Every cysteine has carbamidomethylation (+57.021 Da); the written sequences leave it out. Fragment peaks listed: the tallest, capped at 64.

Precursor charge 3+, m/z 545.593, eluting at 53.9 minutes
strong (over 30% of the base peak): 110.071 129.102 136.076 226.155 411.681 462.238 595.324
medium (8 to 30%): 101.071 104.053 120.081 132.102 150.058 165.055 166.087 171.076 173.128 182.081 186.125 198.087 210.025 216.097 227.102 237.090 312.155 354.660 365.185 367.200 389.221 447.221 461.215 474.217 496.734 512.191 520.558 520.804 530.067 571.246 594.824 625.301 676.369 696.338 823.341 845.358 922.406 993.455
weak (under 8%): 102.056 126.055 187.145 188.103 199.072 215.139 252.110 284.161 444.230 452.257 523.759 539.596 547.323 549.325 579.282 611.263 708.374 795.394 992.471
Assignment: QSIMEHNVAYPKSM
Match probability: 0.99
Mods: none | Elemental formula: C70H111N19O22S2 | Protein match: Protein kinase C beta type (PRKCB, P05771) | Protein positions: 551-564 | Taxon: Homo sapiens | Measured neutral mass: 1633.757 Da
Fragment assignments:
- a1, 101.071
- immonium E, 102.056
- immonium M, 104.053
- immonium H, 110.071
- immonium Y, 136.076
- y1, 150.058
- a2, 188.103
- b2-H2O, 198.087
- b2-NH3, 199.072
- b2, 216.097
- int. PK, 226.155
- y2, 237.090
- int. HN, 252.110
- b3-NH3, 312.155
- b6-H2O++, 354.660
- y3, 365.185
- b7-H2O++, 411.681
- y4-H2O, 444.230
- b8-H2O++, 461.215
- y4, 462.238
- b9-H2O++, 496.734
- int. MEHN, 512.191
- y9++, 523.759
- y5, 625.301
- y6, 696.338
- b7-NH3, 823.341
- b8-NH3, 922.406

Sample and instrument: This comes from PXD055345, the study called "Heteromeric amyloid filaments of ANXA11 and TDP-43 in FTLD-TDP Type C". The sample comes from Homo sapiens. Recorded for this sample: material: prefrontal cortex, sarkosyl-insoluble filament extract; clinical group: FTLD-TDP type C; extract: sarkosyl-insoluble, chymotrypsin digest; fraction: 3. The protein sample was treated with chymotrypsin for digestion. Run on Q Exactive Plus, fragmented with HCD.